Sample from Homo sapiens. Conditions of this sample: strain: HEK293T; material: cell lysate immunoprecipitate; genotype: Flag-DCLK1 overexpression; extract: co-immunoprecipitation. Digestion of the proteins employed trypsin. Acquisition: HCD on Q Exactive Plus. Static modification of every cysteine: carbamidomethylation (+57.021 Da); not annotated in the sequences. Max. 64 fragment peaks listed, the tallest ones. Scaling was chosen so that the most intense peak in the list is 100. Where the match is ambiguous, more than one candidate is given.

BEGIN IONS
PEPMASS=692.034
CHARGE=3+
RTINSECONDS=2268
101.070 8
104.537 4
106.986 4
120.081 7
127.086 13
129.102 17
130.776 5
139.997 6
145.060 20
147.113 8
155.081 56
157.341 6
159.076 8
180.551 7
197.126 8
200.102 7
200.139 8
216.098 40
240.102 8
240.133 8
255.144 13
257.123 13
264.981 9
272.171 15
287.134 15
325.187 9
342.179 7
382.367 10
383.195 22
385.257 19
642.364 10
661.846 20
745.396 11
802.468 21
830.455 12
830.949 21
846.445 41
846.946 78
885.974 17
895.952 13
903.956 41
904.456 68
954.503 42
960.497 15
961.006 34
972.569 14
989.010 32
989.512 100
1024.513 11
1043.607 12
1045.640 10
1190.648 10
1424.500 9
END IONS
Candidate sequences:
1) SGAAQGLAEVM[Oxidation]AGLGVEKLEK (very strong)
Mods: oxidation on M11; Calculated monoisotopic mass: 2073.0776 Da; Observed mass: 2073.080 Da; Order not fixed by the main ion series: S1-G2, G6-L7, A8-V10, G13-L14, G15-E20
Ions assigned:
101.070: Imm-Q
129.102: y1-H2O
145.060: b2
147.113: y1
216.098: b3
287.134: b4
745.396: y14^2
802.468: y7
830.455: y16^2
885.974: y17-NH3^2
972.569: y9
1043.607: y10
1190.648: y11